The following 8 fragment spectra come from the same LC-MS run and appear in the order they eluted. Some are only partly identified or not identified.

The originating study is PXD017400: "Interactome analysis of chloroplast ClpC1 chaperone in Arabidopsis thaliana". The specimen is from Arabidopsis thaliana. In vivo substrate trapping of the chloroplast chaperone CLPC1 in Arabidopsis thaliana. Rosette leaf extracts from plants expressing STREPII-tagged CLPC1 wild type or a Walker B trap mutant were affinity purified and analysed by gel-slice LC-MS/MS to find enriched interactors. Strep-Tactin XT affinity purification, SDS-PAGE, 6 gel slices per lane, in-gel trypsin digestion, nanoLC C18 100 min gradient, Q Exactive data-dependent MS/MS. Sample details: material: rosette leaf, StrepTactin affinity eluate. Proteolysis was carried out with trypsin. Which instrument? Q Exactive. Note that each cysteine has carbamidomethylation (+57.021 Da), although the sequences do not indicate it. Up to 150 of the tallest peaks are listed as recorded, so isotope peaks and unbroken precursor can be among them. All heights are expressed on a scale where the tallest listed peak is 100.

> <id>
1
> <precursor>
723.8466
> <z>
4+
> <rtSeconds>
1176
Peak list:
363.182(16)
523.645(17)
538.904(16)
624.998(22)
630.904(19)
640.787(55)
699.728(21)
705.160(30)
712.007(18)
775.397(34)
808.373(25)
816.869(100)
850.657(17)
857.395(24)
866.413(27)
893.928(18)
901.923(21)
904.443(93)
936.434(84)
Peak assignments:
mz,ion
775.397,y7
904.443,y8
816.869,b15 2+
866.413,b16 2+
901.923,b17 2+
857.395,b16-H2O 2+
936.434,b18-H2O 2+
Candidates:
#1 ETDNSAVKPHSHEEAVASVEANNLSEK	uncertain
Measured neutral mass: 2891.357 Da

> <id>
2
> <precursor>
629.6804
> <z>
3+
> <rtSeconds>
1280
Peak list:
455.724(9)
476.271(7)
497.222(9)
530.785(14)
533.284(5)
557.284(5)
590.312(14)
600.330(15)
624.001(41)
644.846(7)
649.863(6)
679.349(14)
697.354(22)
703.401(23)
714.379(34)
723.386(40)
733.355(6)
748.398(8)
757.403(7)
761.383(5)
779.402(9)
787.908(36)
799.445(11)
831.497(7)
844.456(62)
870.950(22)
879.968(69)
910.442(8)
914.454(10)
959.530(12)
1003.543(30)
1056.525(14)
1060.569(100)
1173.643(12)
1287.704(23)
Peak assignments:
mz,ion
476.271,y4
590.312,y5
703.401,y6
831.497,y7
1003.543,y9
1060.569,y10
530.785,y10 2+
1173.643,y11
1287.704,y12
723.386,y14 2+
787.908,y15 2+
844.456,y16 2+
879.968,y17 2+
600.330,b6
714.379,b7
1056.525,b11
870.950,b17 2+
779.402,y15-NH3 2+
697.354,b7-NH3
748.398,b15-NH3 2+
624.001,parent-NH3 3+
Candidates:
#1 KALESANLGGDKLNTIDK	secure
Modifications: none
Intensity explained: 84%
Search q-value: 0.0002
Measured neutral mass: 1886.019 Da

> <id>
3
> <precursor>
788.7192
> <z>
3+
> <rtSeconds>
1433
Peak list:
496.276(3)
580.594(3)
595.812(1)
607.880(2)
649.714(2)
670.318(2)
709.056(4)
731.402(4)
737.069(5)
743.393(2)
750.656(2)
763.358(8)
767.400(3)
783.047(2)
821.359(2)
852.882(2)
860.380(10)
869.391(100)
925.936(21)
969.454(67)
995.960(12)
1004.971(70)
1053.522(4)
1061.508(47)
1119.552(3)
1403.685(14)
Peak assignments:
mz,ion
763.358,y13 2+
869.391,y15 2+
925.936,y16 2+
969.454,y17 2+
1004.971,y18 2+
670.318,y18 3+
1061.508,y19 2+
860.380,y15-H2O 2+
995.960,y18-H2O 2+
496.276,b5-H2O
783.047,parent-NH3 3+
Candidates:
#1 ELLASLPDESKRTEEEESSSK	probable
Modifications: none
Intensity explained: 87%
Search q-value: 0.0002
Measured neutral mass: 2363.136 Da

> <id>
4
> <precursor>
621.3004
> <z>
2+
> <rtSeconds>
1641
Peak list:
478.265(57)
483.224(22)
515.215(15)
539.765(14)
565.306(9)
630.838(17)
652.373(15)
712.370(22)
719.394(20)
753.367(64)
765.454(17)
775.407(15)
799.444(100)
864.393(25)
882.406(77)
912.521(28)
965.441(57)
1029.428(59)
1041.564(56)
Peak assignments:
mz,ion
478.265,y4
565.306,y5
753.367,y7
882.406,y8
1029.428,y9
515.215,y9 2+
864.393,y8-H2O
965.441,y9-CH4SO
483.224,y9-CH4SO 2+
Candidates:
#1 VLM[Oxidation]EMGSPFSK	secure
Modifications: oxidation on M3
Intensity explained: 56%
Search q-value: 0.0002
Species: Arabidopsis thaliana
Measured neutral mass: 1240.586 Da

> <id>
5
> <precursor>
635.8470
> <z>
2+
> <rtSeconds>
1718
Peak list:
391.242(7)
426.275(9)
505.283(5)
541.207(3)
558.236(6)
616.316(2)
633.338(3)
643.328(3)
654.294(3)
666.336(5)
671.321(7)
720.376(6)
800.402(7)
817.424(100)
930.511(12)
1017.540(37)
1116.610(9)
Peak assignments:
mz,ion
505.283,y4
633.338,y5
720.376,y6
817.424,y7
930.511,y8
1017.540,y9
1116.610,y10
616.316,y5-NH3
800.402,y7-NH3
558.236,internal PSQMN
671.321,internal PSQMNL
Candidates:
#1 GPVSLPSQMNLK	secure
Modifications: none
Intensity explained: 87%
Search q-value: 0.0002
Measured neutral mass: 1269.679 Da

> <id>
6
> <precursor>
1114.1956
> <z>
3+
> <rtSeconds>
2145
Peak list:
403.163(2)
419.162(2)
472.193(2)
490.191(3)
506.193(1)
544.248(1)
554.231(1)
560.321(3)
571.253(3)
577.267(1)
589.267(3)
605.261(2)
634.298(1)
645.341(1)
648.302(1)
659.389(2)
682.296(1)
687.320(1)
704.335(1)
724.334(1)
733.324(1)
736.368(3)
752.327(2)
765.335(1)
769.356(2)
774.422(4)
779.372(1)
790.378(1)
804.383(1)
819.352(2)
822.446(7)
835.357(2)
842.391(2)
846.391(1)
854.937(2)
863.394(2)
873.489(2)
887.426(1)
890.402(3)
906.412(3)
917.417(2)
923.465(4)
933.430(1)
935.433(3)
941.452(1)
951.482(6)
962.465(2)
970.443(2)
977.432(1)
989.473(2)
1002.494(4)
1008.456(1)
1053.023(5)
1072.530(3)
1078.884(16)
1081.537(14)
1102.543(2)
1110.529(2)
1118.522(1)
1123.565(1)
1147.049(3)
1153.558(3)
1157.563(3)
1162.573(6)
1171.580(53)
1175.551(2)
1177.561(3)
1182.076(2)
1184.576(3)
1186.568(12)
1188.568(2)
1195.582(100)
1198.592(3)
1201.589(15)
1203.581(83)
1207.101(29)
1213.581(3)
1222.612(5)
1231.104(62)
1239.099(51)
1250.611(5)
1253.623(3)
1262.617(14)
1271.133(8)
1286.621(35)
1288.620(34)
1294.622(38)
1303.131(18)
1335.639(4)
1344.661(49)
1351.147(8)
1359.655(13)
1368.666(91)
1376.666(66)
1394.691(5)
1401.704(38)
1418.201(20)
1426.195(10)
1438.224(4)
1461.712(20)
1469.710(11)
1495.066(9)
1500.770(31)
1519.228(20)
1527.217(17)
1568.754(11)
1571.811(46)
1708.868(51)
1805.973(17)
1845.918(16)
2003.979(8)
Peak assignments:
mz,ion
560.321,y5
659.389,y6
822.446,y7
951.482,y8
1201.589,y10
1288.620,y11
1401.704,y12
1500.770,y13
1571.811,y14
1708.868,y15
854.937,y15 2+
1845.918,y16
923.465,y16 2+
2003.979,y18
1002.494,y18 2+
1053.023,y19 2+
1081.537,y20 2+
1203.581,y22 2+
1239.099,y23 2+
1303.131,y24 2+
1376.666,y25 2+
1426.195,y26 2+
1469.710,y27 2+
403.163,b4
490.191,b5
589.267,b6
935.433,b9
970.443,b19 2+
1184.576,y10-NH3
1072.530,y20-H2O 2+
1171.580,y22-CH4SO 2+
1207.101,y23-CH4SO 2+
1271.133,y24-CH4SO 2+
1294.622,y24-NH3 2+
1344.661,y25-CH4SO 2+
472.193,b5-H2O
571.253,b6-H2O
846.391,b8-H2O
917.417,b9-H2O
Candidates:
#1 GMVDSVFQAPM[Oxidation]GTGTHHAVLSSYEYVSQGLR	secure
Modifications: oxidation on M11
Intensity explained: 56%
Measured neutral mass: 3339.565 Da

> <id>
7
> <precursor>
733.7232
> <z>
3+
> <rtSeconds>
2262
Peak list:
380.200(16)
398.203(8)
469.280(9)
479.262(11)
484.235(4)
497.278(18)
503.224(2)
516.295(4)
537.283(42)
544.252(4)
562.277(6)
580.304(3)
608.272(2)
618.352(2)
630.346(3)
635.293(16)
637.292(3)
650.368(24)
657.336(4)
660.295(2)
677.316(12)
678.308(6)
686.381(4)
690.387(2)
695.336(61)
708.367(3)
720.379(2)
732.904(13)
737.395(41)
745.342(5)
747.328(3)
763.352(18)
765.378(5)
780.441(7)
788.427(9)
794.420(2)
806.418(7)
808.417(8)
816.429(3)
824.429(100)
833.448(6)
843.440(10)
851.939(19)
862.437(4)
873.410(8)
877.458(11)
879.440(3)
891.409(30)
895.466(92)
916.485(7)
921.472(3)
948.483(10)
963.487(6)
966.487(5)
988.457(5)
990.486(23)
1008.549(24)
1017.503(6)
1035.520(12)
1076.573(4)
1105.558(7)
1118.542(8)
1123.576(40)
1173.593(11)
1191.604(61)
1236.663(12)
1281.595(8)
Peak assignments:
mz,ion
537.283,y4
650.368,y5
737.395,y6
824.429,y7
895.466,y8
1008.549,y9
1123.576,y10
1236.663,y11
851.939,y16 2+
398.203,b5
497.278,b6
708.367,b8
862.437,b10
963.487,b11
1076.573,b12
1191.604,b13
720.379,y6-NH3
806.418,y7-H2O
877.458,y8-H2O
1105.558,y10-H2O
794.420,y15-H2O 2+
843.440,y16-NH3 2+
479.262,b6-H2O
1173.593,b13-H2O
469.280,a6
Candidates:
#1 GVSGPVPNGPTLDIASSLYQAR	secure
Modifications: none
Intensity explained: 61%
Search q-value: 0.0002
Measured neutral mass: 2198.148 Da

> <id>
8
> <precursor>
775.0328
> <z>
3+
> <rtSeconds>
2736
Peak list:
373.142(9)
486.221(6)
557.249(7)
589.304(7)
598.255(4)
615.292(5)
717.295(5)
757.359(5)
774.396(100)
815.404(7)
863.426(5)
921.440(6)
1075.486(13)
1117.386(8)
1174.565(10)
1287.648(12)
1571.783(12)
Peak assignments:
mz,ion
615.292,y5
815.404,y7
1075.486,y9
1174.565,y10
1287.648,y11
1571.783,y15
598.255,y5-NH3
Candidates:
#1 DGFVM[Oxidation]GEGAGVLVMESLEHAMK	probable
Modifications: oxidation on M5
Intensity explained: 28%
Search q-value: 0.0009
Measured neutral mass: 2322.077 Da